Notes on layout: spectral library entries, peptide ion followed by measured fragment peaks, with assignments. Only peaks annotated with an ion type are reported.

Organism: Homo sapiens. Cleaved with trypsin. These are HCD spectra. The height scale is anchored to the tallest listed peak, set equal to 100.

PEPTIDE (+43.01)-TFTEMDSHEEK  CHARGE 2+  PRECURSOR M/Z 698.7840
120.080, 100 F immonium
129.102, 44 y1-H2O
130.086, 11 y1-NH3
145.060, 10 b1
147.112, 26 y1
213.086, 8 internal-TE-H2O
221.128, 60 internal-FT-CO
231.094, 12 internal-TE
249.122, 24 internal-FT
274.117, 39 b2-H2O
276.154, 8 y2
375.165, 28 b3-H2O
393.176, 9 b3
504.208, 9 b4-H2O
542.251, 9 y4
553.225, 10 y9++
626.754, 17 y10++
629.288, 45 y5
744.309, 49 y6
875.349, 68 y7
986.385, 18 y8-H2O
1004.390, 45 y8
1087.446, 9 y9-H2O
1105.440, 85 y9
1252.501, 17 y10
Confidence in the match: 99%